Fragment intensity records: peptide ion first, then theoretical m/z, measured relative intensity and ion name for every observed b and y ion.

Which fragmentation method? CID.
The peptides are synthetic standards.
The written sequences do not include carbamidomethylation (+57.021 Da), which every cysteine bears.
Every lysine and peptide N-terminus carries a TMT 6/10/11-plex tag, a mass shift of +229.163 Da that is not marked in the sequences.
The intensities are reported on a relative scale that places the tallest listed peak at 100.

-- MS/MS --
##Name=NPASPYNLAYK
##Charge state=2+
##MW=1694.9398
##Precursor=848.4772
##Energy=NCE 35
{344.21, 66%} b1+
{376.28, 37%} y1+
{441.27, 11%} b2+
{512.30, 32%} b3+
{539.34, 37%} y2+
{549.31, 3%} y7++
{592.83, 2%} y8++
{599.34, 61%} b4+
{610.38, 35%} y3+
{628.35, 1%} y9++
{676.87, 15%} y10++
{723.46, 15%} y4+
{837.50, 9%} y5+
{859.45, 5%} b6+
{973.49, 11%} b7+
{1000.57, 5%} y6+
{1086.58, 17%} b8+
{1097.62, 100%} y7+
{1157.62, 23%} b9+
{1184.65, 34%} y8+
{1255.69, 6%} y9+
{1320.68, 21%} b10+
{1352.74, 98%} y10+

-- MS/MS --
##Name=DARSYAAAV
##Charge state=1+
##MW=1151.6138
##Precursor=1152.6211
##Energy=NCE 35
{572.34, 1%} b3+
{808.43, 100%} y8+
{964.50, 1%} b7+
{1035.54, 3%} b8+

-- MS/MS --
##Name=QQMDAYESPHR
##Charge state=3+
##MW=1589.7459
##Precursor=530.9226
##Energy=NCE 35
{156.59, 1%} y2++
{175.12, 9%} y1+
{205.12, 5%} y3++
{248.63, 11%} y4++
{312.18, 7%} y2+
{313.16, 4%} y5++
{358.23, 13%} b1+
{394.69, 19%} y6++
{409.23, 47%} y3+
{430.21, 28%} y7++
{486.29, 52%} b2+
{487.72, 23%} y8++
{496.26, 81%} y4+
{553.24, 3%} y9++
{617.33, 15%} b3+
{625.31, 87%} y5+
{708.82, 18%} b10++
{732.35, 49%} b4+
{788.37, 32%} y6+
{803.39, 100%} b5+
{859.41, 13%} y7+
{966.46, 14%} b6+
{974.43, 8%} y8+
{1095.50, 5%} b7+
{1182.53, 2%} b8+